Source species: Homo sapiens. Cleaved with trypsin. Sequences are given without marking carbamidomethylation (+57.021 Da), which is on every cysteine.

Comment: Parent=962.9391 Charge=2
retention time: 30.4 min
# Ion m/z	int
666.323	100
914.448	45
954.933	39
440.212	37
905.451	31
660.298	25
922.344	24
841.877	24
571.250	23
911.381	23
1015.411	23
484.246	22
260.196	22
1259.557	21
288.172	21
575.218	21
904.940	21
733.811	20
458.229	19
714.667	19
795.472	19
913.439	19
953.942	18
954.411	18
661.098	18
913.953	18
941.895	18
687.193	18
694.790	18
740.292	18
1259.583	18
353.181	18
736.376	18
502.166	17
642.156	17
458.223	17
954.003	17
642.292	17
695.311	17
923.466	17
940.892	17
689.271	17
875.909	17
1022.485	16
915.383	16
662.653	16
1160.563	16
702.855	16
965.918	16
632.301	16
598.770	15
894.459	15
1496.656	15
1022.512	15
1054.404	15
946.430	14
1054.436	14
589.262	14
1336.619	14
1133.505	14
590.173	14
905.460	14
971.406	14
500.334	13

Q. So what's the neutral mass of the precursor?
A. By the relation M = (m/z − 1.00728) × 2, M is 1923.864 Da.

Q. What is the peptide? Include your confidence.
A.
- ELQSMADQEQVS(ph)PAAIK (firm, 99%)

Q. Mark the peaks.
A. 260.196 is y_2+, 353.181 is b_3-H2O+, 440.212 is b_4-H2O+, 458.223 is b_4+, 571.250 is b_5-H2O+, 589.262 is b_5+, 632.301 is a_6+, 642.292 is b_6-H2O+, 660.298 is b_6+, 666.323 is y_6+, 795.472 is y_8-H3PO4+, 841.877 is y_15++, 913.953 is prec-H3PO4++, 953.942 is prec-H2O++, 954.411 is prec-NH3++, 1015.411 is b_9-NH3+, 1022.485 is y_9+, 1133.505 is y_10-NH3+, 1259.557 is b_11+, 1336.619 is y_12+, 1496.656 is b_14-H3PO4+

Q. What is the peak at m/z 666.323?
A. m/z 666.323, ion y_6+, the last 6 residues (SPAAIK), charge 1+.

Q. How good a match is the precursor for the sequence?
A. The calculated value is m/z 962.9397, and the resulting error is -0.7 ppm.

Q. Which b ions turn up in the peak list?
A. b4, b5, b6 and b11.

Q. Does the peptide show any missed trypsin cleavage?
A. Missed cleavages: none.